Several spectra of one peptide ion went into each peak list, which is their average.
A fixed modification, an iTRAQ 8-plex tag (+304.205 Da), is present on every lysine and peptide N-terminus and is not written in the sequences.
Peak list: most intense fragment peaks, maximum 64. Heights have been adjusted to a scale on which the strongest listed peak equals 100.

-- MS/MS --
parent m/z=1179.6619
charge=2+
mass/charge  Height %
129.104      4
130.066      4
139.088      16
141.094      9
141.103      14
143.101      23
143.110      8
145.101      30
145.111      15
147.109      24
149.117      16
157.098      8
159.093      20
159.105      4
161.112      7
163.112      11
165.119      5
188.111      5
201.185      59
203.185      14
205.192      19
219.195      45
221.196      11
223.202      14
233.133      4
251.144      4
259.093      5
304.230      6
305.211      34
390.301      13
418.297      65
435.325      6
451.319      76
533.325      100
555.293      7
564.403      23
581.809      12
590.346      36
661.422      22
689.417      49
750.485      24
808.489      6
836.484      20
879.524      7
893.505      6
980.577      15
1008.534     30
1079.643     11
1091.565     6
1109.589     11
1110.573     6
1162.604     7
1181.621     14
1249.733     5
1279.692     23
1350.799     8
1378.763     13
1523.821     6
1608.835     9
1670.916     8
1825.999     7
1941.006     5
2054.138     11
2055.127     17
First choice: IDGVFGDTAVVTEWLK
Conf.: 99%
Close rivals: none found
PTMs: only the fixed ones
Formula: C95[13C]14H172N24[15N]2O31
Calculated monoisotopic mass: 2357.3092 Da
Share of listed intensity explained: 59%
Backbone bonds with an ion: 14 of 15
Protein match: Putative ABC transporter arginine-binding protein 2 (artI, P30859)
Location: 168-183
Species: Escherichia coli
Order taken from the database: A9-V10
Peak identities:
129.104 internal GV-CO
157.098 internal GV
159.093 imm. W
305.211 cleaved tag
390.301 a1+
418.297 b1+
451.319 y1+
533.325 b2+
564.403 y2+
590.346 b3+
661.422 a4+
689.417 b4+
750.485 y3+
808.489 a5+
836.484 b5+
879.524 y4+
893.505 b6+
980.577 y5+
1008.534 b7+
1079.643 y6+
1091.565 b8-H2O+
1109.589 b8+
1162.604 b9-H2O+
1249.733 y8+
1279.692 b10+
1350.799 y9+
1378.763 b11+
1608.835 b13+
1825.999 y14+
1941.006 y15+

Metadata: The analysed material came from Escherichia coli. The fragments were produced by HCD.